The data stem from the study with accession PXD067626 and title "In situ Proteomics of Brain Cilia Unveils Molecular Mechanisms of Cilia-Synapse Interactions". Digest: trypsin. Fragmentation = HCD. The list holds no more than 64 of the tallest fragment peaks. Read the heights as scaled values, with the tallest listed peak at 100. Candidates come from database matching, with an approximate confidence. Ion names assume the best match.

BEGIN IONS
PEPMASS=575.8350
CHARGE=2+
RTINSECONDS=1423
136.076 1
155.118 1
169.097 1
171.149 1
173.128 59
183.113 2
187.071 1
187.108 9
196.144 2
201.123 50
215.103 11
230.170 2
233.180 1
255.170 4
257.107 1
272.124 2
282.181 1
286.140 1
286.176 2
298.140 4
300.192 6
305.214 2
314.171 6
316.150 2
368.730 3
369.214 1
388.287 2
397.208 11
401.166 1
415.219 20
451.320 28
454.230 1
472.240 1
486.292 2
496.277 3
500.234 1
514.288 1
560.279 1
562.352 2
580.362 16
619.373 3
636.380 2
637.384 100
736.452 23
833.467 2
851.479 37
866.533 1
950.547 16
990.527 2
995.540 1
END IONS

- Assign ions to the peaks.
  m/z 451.32: y1
m/z 580.36: y2
m/z 637.38: y3
m/z 736.45: y4
m/z 368.73: y4^2+
m/z 851.48: y5
m/z 950.55: y6
m/z 201.12: b2
m/z 300.19: b3
m/z 415.22: b4
m/z 514.29: b5
m/z 562.35: y2-18
m/z 619.37: y3-18
m/z 833.47: y5-18
m/z 183.11: b2-18
m/z 282.18: b3-18
m/z 397.21: b4-18
m/z 496.28: b5-18
m/z 173.13: a2
m/z 486.29: a5
m/z 187.07: int(GE)
m/z 187.11: int(VD-28)
m/z 215.10: int(VD)
m/z 272.12: int(DVG)
m/z 286.14: int(VGE)
m/z 314.17: int(VVD)
m/z 401.17: int(DVGE)
m/z 305.21: cleaved tag

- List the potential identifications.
  TVVDVGEK(+304.21) (99%)

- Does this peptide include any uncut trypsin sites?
  Zero.

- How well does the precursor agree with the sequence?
  The calculated m/z comes out at 575.8356, for an error of -1.0 ppm.

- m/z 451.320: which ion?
  Ion y1 is the peak at m/z 451.320: the last residue (K), charge 1+.

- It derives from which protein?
  Tetratricopeptide repeat protein 7B (Ttc7b, E9Q6P5), residues 457 to 464.